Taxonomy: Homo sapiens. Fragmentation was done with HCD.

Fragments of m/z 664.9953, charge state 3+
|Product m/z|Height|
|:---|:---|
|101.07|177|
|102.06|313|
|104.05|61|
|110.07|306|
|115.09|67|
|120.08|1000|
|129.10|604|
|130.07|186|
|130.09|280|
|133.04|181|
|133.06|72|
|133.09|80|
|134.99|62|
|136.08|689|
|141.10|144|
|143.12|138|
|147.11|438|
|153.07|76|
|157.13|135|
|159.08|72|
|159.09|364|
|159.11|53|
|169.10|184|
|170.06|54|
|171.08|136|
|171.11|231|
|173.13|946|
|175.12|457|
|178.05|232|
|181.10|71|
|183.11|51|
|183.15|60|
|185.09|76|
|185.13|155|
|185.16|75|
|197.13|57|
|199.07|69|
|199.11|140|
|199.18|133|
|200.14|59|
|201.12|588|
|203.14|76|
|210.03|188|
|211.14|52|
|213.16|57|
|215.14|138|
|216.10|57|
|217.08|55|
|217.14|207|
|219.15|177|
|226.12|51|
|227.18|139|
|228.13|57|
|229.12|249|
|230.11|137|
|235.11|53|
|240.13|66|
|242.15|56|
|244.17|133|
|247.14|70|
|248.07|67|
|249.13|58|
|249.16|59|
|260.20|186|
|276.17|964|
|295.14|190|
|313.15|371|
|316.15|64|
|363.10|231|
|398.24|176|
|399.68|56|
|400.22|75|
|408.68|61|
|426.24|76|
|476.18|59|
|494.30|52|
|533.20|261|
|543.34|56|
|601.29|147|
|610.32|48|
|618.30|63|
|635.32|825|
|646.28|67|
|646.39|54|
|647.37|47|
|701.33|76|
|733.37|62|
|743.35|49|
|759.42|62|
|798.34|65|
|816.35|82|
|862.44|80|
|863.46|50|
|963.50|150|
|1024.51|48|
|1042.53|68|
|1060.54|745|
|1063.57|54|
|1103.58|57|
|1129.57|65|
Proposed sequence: C[Carbamidomethyl]SDLGLTSVPTNIPFDTR
Estimated probability: 99%
Alternatives: -
Molecular formula: C85H137N23O30S | Calculated monoisotopic mass: 1991.9622 Da | Mass error: +0.9 ppm | Matched intensity: 35% | Backbone bonds with an ion: 11 of 17 | Protein: Asporin (ASPN, Q9BXN1) | Location: 88-105 | Species: Homo sapiens
Fragment annotation: y1+ at 175.12; y2+ at 276.17; y5+ at 635.32; y7+ at 862.44; y8+ at 963.50; y9+ at 1060.54; b2+ at 248.07; b3+ at 363.10; b4+ at 476.18; b5+ at 533.20; b6+ at 646.28; y5-NH3+ at 618.30; y9-H2O+ at 1042.53; b8-H2O+ at 816.35; a1+ at 133.04; PTN-H2O internal at 295.14; PTN internal at 313.15; SDL internal at 316.15; PTNI internal at 426.24; imm(F) at 120.08